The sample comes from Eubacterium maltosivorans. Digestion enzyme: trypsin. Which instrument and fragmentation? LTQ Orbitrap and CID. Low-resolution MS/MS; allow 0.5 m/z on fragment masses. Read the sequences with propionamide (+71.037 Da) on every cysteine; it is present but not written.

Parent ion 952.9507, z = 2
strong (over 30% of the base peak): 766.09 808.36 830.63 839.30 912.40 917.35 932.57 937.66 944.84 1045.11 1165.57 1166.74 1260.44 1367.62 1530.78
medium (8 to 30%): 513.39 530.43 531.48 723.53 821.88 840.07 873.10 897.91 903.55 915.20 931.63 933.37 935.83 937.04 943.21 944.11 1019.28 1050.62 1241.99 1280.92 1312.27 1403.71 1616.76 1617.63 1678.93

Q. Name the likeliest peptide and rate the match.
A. NLFYSDDLEYDKINR
Est. probability: 0.99

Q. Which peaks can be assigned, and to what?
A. 513.39 is y4-17; 530.43 is y4; 766.09 is y12(2+); 808.36 is y6; 839.30 is y13(2+); 937.66 is y7; 944.84 is precursor-17(2+); 1050.62 is y8; 1165.57 is y9; 1166.74 is y9 13C; 1260.44 is b10; 1367.62 is y11; 1530.78 is y12; 1616.76 is b13; 1617.63 is b13 13C